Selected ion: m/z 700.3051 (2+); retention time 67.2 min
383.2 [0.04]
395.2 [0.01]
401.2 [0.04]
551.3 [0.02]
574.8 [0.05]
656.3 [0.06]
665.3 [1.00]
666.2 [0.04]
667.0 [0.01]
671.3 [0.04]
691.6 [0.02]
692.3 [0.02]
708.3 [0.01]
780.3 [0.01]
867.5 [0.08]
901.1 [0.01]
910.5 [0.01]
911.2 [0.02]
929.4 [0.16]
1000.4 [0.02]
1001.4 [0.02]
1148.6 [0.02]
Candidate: VQGDYEPTDATGF - highly likely
Mods: none | Formula: C61H86N14O24 | Theoretical neutral mass: 1398.5939 Da | Bond coverage: 2 of 12 | Source protein: Argininosuccinate synthase (ASS1, P00966) | Taxon: Homo sapiens | Peptide ends: one end was not made by the enzyme | Residues the ladder does not order: V1-E6, P7-D9, A10-F13
Peak labels: 383.2 (b4-NH3) | 395.2 (y4) | 692.3 (b6)

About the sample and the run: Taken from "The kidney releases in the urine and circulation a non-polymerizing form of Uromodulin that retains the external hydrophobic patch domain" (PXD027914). Species sampled: Homo sapiens. Recorded for this sample: method: Orbitrap Fusion Lumos, chymotrypsin digest, CID. Proteins were subjected to digestion with chymotrypsin. The fragmentation method was CID. MS2 resolution: low (0.5 m/z tolerance).